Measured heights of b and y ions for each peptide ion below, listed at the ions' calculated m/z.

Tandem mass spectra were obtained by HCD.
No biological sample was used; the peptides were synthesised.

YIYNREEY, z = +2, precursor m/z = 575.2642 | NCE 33
[
peak_mz:182.081 i:7 label:y1
peak_mz:277.155 i:8 label:b2
peak_mz:596.267 i:3 label:y4
peak_mz:710.310 i:20 label:y5
peak_mz:873.374 i:100 label:y6
peak_mz:968.447 i:4 label:b7
peak_mz:986.458 i:12 label:y7
]

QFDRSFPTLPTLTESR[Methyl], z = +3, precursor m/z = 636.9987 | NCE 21
[
peak_mz:276.167 i:2 label:y2
peak_mz:391.185 i:2 label:b6 2+
peak_mz:405.209 i:3 label:y3
peak_mz:409.224 i:100 label:y7 2+
peak_mz:439.711 i:3 label:b7 2+
peak_mz:465.766 i:9 label:y8 2+
peak_mz:490.235 i:17 label:b8 2+
peak_mz:506.257 i:12 label:y4
peak_mz:546.777 i:25 label:b9 2+
peak_mz:564.817 i:8 label:y10 2+
peak_mz:595.304 i:3 label:b10 2+
peak_mz:619.341 i:8 label:y5
peak_mz:645.828 i:3 label:b11 2+
peak_mz:702.370 i:3 label:b12 2+
peak_mz:720.389 i:7 label:y6
peak_mz:752.893 i:1 label:b13 2+
peak_mz:781.363 i:7 label:b6
peak_mz:817.441 i:86 label:y7
peak_mz:890.965 i:1 label:y15 2+
peak_mz:930.525 i:3 label:y8
peak_mz:979.463 i:10 label:b8
peak_mz:1031.573 i:2 label:y9
peak_mz:1092.547 i:37 label:b9
]

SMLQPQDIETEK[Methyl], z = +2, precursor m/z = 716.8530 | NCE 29
[
peak_mz:219.080 i:22 label:b2
peak_mz:332.164 i:13 label:b3
peak_mz:391.219 i:3 label:y3
peak_mz:460.222 i:5 label:b4
peak_mz:487.245 i:14 label:y8 2+
peak_mz:520.261 i:3 label:y4
peak_mz:633.345 i:3 label:y5
peak_mz:748.372 i:3 label:y6
peak_mz:876.431 i:2 label:y7
peak_mz:973.484 i:100 label:y8
peak_mz:1101.542 i:6 label:y9
peak_mz:1214.626 i:4 label:y10
]

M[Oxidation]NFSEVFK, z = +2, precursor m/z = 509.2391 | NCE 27
[
peak_mz:147.113 i:40 label:y1
peak_mz:262.086 i:52 label:b2
peak_mz:294.181 i:59 label:y2
peak_mz:378.700 i:2 label:y6 2+
peak_mz:393.250 i:24 label:y3
peak_mz:409.154 i:24 label:b3
peak_mz:496.186 i:3 label:b4
peak_mz:522.292 i:22 label:y4
peak_mz:609.324 i:100 label:y5
peak_mz:625.229 i:5 label:b5
peak_mz:724.297 i:4 label:b6
peak_mz:756.393 i:89 label:y6
peak_mz:870.436 i:35 label:y7
]

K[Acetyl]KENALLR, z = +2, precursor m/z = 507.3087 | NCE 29
[
peak_mz:175.119 i:16 label:y1
peak_mz:288.203 i:5 label:y2
peak_mz:299.208 i:28 label:b2
peak_mz:401.287 i:5 label:y3
peak_mz:422.256 i:21 label:y7 2+
peak_mz:428.250 i:9 label:b3
peak_mz:472.324 i:7 label:y4
peak_mz:542.293 i:2 label:b4
peak_mz:586.367 i:23 label:y5
peak_mz:613.330 i:3 label:b5
peak_mz:715.410 i:100 label:y6
peak_mz:726.414 i:6 label:b6
peak_mz:839.499 i:5 label:b7
peak_mz:843.505 i:28 label:y7
]

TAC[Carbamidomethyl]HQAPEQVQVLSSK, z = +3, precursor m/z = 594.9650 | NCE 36
[
peak_mz:147.113 i:15 label:y1
peak_mz:173.092 i:10 label:b2
peak_mz:234.145 i:22 label:y2
peak_mz:299.624 i:2 label:b5 2+
peak_mz:321.177 i:46 label:y3
peak_mz:333.123 i:2 label:b3
peak_mz:335.142 i:6 label:b6 2+
peak_mz:383.669 i:8 label:b7 2+
peak_mz:434.261 i:44 label:y4
peak_mz:448.190 i:8 label:b8 2+
peak_mz:470.182 i:11 label:b4
peak_mz:512.219 i:8 label:b9 2+
peak_mz:533.329 i:37 label:y5
peak_mz:557.809 i:4 label:y10 2+
peak_mz:561.753 i:4 label:b10 2+
peak_mz:598.240 i:39 label:b5
peak_mz:661.388 i:40 label:y6
peak_mz:669.277 i:100 label:b6
peak_mz:760.456 i:30 label:y7
peak_mz:766.330 i:2 label:b7
peak_mz:888.515 i:12 label:y8
peak_mz:895.373 i:24 label:b8
peak_mz:1017.557 i:8 label:y9
peak_mz:1023.431 i:16 label:b9
peak_mz:1114.610 i:5 label:y10
peak_mz:1122.500 i:4 label:b10
]

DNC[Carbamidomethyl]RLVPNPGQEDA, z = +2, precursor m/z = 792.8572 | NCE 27
[
peak_mz:205.082 i:3 label:y2
peak_mz:334.124 i:3 label:y3
peak_mz:462.183 i:2 label:y4
peak_mz:546.209 i:3 label:b4
peak_mz:562.269 i:2 label:b10 2+
peak_mz:616.257 i:72 label:y6
peak_mz:626.299 i:4 label:b11 2+
peak_mz:659.293 i:7 label:b5
peak_mz:690.820 i:5 label:b12 2+
peak_mz:758.361 i:100 label:b6
peak_mz:827.353 i:47 label:y8
peak_mz:855.414 i:2 label:b7
peak_mz:926.421 i:2 label:y9
peak_mz:969.457 i:66 label:b8
peak_mz:1123.531 i:7 label:b10
peak_mz:1251.590 i:8 label:b11
]

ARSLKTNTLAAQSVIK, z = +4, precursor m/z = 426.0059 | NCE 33
[
peak_mz:147.113 i:100 label:y1
peak_mz:186.124 i:5 label:b5 3+
peak_mz:228.146 i:4 label:b2
peak_mz:260.197 i:77 label:y2
peak_mz:278.682 i:5 label:b5 2+
peak_mz:329.206 i:4 label:b6 2+
peak_mz:359.265 i:16 label:y3
peak_mz:386.227 i:18 label:b7 2+
peak_mz:419.242 i:21 label:b12 3+
peak_mz:436.751 i:43 label:b8 2+
peak_mz:446.297 i:66 label:y4
peak_mz:481.276 i:5 label:b14 3+
peak_mz:493.293 i:15 label:b9 2+
peak_mz:528.812 i:13 label:b10 2+
peak_mz:556.357 i:25 label:b5
peak_mz:564.330 i:7 label:b11 2+
peak_mz:574.356 i:28 label:y5
peak_mz:645.393 i:22 label:y6
peak_mz:716.430 i:28 label:y7
peak_mz:771.447 i:9 label:b7
]